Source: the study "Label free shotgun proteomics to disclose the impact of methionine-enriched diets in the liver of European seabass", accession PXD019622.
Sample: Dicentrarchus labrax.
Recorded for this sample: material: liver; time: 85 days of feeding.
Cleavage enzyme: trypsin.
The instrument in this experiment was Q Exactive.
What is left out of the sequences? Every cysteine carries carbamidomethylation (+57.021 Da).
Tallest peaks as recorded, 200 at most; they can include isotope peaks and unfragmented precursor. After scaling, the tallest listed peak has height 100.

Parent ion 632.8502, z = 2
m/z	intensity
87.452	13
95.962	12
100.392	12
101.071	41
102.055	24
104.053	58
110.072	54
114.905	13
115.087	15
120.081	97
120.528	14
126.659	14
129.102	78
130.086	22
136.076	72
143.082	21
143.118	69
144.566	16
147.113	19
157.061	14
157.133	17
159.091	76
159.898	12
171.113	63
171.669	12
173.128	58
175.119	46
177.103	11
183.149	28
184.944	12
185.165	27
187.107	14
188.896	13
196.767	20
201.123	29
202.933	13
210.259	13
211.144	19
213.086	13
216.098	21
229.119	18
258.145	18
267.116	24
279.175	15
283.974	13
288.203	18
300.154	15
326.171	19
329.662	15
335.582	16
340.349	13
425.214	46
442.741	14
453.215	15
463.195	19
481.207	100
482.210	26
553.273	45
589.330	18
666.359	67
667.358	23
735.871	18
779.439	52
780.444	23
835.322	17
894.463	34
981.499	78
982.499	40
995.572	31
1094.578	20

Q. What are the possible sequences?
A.
* GLLSDLLQSYR | 0.99

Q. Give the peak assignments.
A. 175.119 = y1, 425.214 = y3, 553.273 = y4, 666.359 = y5, 779.439 = y6, 894.463 = y7, 981.499 = y8, 1094.578 = y9, 171.113 = b2, 143.118 = a2, 101.071 = Q immonium, 136.076 = Y immonium, 667.358 = y5 isotope, 780.444 = y6 isotope, 982.499 = y8 isotope

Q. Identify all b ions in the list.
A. b2.

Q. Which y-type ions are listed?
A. y1, y3, y4, y5, y6, y7, y8 and y9.

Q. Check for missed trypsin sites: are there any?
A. No site was missed.

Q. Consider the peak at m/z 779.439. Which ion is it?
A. The peak at m/z 779.439 is the ion y6, which here means the last 6 residues (LLQSYR), charge 1+.